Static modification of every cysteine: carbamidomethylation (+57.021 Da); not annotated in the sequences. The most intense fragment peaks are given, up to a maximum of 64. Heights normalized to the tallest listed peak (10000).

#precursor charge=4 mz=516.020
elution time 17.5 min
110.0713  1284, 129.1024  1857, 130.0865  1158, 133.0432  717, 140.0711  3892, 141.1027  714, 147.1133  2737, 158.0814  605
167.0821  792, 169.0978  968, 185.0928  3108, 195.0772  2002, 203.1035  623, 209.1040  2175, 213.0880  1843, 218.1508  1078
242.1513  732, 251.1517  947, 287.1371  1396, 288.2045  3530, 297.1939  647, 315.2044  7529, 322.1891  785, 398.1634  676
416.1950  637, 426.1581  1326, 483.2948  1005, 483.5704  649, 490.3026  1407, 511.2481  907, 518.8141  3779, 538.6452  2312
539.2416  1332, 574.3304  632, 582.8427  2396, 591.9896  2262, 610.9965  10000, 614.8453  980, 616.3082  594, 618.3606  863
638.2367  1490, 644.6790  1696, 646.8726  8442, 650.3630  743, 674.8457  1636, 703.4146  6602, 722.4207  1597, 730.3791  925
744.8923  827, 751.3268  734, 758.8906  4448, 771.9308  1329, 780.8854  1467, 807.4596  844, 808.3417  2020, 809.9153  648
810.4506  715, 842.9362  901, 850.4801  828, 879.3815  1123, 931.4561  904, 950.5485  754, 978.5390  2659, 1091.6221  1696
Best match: ETGCAHLGAQGPK[Trimethyl]AASPAPAK
Estimated confidence: highly likely, 85%
Alternative assignments: n/a
Formula: C88H145N27O28S
Calculated monoisotopic mass: 2060.0473 Da
Share of listed intensity explained: 68%
Bond coverage: 14 of 20
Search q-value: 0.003
From protein: RNA recognition motif-containing protein (TGME49_268200, A0A125YJ75)
Precursor neutral mass: 2060.051 Da
Residues whose order the peaks leave open: A5-H6, P12-S16, P17-A18
Peak annotations:
y19^3	610.9965
y14^2	646.8726
y3	315.2044
y15^2	703.4146
y11^2	518.8141
int(SP)	185.0928
y1	147.1133
y12^2	582.8427
y17^3	538.6452
y18^3	591.9896
int(AH)	209.1040
b8-18	808.3417
y1-18	129.1024
b2-18	213.0880
y20^3	644.6790
b6-18	638.2367
b16-18^2	780.8854
y10^2	490.3026
int(GCAH)	426.1581
immonium H	110.0713
y1-17	130.0865
b9-18	879.3815
y2	218.1508
y5	483.2948
int(PA)	169.0978
int(HL)	251.1517
y13^2	618.3606
y17^2	807.4596
int(SP-18)	167.0821
int(AHL)	322.1891
b7-18	751.3268
y5^2	242.1513
immonium C(cam)	133.0432
int(PA-28)	141.1027
y3-18	297.1939
y12-17^2	574.3304
a2	203.1035

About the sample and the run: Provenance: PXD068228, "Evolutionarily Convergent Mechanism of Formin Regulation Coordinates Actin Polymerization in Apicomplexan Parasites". The sample was prepared from Toxoplasma gondii ME49. Conditions of this sample: strain: ME49; extract: in-gel tryptic digest. The peptides come from proteins digested with trypsin. The mass spectrometer was Orbitrap Eclipse.